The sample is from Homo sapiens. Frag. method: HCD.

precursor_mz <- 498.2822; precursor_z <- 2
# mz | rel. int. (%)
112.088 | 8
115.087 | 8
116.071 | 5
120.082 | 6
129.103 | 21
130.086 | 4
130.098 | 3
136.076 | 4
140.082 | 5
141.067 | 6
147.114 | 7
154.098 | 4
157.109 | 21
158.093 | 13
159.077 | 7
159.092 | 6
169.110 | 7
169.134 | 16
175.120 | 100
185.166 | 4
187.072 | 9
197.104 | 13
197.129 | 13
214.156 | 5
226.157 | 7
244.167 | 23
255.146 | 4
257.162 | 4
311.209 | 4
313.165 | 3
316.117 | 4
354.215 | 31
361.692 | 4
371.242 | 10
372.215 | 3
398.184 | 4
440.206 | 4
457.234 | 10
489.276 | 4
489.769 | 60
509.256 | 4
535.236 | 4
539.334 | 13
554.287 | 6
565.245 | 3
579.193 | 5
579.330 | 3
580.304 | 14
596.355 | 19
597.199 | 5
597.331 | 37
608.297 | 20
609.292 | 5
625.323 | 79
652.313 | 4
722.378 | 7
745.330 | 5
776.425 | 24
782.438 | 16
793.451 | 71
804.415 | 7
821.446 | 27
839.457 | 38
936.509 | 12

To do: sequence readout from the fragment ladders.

A precursor at m/z 498.2822 with charge 2+ means a neutral mass of 994.550 Da.

Series: y; read from: C-terminus; start: water plus a proton (19.018):
y1 175.120: +156.102 = R
y3 371.242: +196.122 = a mass that would fit P + V
y5 539.334: +168.092 = a mass that would fit A + P
y6 596.355: +57.021 = G
y7 782.438: +186.083 = W
y8 839.457: +57.019 = G
Delta mass, final y ion to intact peptide (MH+): 156.10 = R

Take a proton (1.007) as the start and read the b series from the N-terminus:
b ion 457.234: +456.227 = a gap that this step does not resolve
b ion 554.287: +97.053 = P
b ion 625.323: +71.036 = A
b ion 722.378: +97.055 = P
b ion 821.446: +99.068 = V
What remains between the final b ion and the whole peptide (MH+, less water)? 156.10 = R

The peptide RGWGPAPVR is the match, with a theoretical mass of 994.546 Da.

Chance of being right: 99%
Ion assignments: Imm-R-NH3 (112.088), y1-H2O (157.109), y1-NH3 (158.093), Imm-W (159.092), internal PV-CO (169.134), y1 (175.120), b2-NH3 (197.104), internal PV (197.129), y2-NH3 (257.162), b6^2 (313.165), y3-NH3 (354.215), b7^2 (361.692), y3 (371.242), a3 (372.215), internal GWGP (398.184), b4-NH3 (440.206), b4 (457.234), p-H2O^2 (489.276), p-NH3^2 (489.769), y5 (539.334), b5 (554.287), y6-NH3 (579.330), y6 (596.355), a6 (597.331), b6-NH3 (608.297), b6 (625.323), b7 (722.378), y7 (782.438), a8 (793.451), b8-NH3 (804.415), b8 (821.446), y8 (839.457)